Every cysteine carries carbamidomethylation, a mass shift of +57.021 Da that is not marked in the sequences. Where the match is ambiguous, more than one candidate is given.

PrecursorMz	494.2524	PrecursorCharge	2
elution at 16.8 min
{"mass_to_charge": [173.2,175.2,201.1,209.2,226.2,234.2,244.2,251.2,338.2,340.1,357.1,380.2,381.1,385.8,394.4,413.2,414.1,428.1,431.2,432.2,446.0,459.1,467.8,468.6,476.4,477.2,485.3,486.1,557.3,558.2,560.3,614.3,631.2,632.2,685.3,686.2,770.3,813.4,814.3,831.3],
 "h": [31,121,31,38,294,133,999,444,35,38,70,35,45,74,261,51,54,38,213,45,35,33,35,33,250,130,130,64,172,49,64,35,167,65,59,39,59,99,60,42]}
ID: AERAEQQR [very high]
PTMs: none
Backbone bonds with an ion: 6 of 7
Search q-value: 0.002
Precursor neutral mass: 986.490 Da
Order taken from the database: A1-E2
Fragment matches: {"173.2": "a2+", "175.2": "y1+", "201.1": "b2+", "340.1": "b3-NH3+", "357.1": "b3+", "394.4": "y6++", "413.2": "y3-H2O+", "414.1": "y3-NH3+", "428.1": "b4+", "431.2": "y3+", "432.2": "y3+ isotope", "485.3": "prec-H2O++", "557.3": "b5+", "558.2": "b5+ isotope", "560.3": "y4+", "614.3": "y5-NH3+", "631.2": "y5+", "632.2": "y5+ isotope", "685.3": "b6+", "770.3": "y6-NH3+", "813.4": "b7+", "814.3": "b7+ isotope"}

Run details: This one is from Mus musculus. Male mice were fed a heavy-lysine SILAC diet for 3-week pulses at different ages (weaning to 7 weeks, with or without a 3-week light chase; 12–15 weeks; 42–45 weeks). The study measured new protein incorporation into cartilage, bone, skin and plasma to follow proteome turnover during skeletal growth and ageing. Sample conditions: treatment: pulsed SILAC heavy lysine diet. Proteolysis: trypsin. These are CID spectra. Low-resolution MS/MS; allow 0.5 m/z on fragment masses.